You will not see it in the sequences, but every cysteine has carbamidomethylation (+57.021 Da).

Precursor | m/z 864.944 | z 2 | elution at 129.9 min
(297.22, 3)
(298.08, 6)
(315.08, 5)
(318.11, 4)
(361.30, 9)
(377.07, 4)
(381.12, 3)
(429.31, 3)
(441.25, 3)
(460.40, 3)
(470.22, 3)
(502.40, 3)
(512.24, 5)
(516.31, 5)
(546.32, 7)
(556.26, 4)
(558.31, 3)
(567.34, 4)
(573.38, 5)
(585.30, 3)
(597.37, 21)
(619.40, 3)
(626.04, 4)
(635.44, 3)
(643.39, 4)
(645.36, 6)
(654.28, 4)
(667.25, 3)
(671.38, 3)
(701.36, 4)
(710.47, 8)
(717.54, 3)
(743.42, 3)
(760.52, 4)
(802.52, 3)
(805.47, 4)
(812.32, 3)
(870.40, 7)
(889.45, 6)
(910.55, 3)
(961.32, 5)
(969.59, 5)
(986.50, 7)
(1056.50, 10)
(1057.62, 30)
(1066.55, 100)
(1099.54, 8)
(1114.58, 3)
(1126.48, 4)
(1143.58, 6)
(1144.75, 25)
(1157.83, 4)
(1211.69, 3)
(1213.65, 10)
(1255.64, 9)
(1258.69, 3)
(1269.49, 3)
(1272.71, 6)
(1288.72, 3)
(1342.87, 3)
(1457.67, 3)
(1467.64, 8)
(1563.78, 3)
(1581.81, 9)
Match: ATVDEFPVCIHVVSR
Confidence: 0.99
Formula: C76H121N21O23S
Intensity explained: 42%
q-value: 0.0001
From protein: 60S ribosomal protein L10, putative (CGC20_9400, A0A3S5H5C4)
Position in protein: 41-55
Taxon: Leishmania donovani
Fragment ions: 361.30 y_3+ | 460.40 y_4+ | 516.31 b_5+ | 597.37 y_5+ | 645.36 b_6-H2O+ | 710.47 y_6+ | 870.40 y_7+ | 969.59 y_8+ | 1066.55 y_9+ | 1114.58 b_10-H2O+ | 1213.65 y_10+ | 1269.49 b_11+ | 1457.67 y_12+ | 1467.64 b_13+

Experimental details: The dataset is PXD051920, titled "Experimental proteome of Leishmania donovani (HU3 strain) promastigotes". Sample origin: Leishmania donovani. Recorded for this sample: strain: HU3; material: promastigote cells; time: mid-logarithmic growth phase; medium: RPMI with 10% fetal bovine serum and hemin. The proteins underwent trypsin digestion. Mass spectrometer: LTQ Orbitrap Velos. Expect fragment mass errors of up to 0.5 m/z.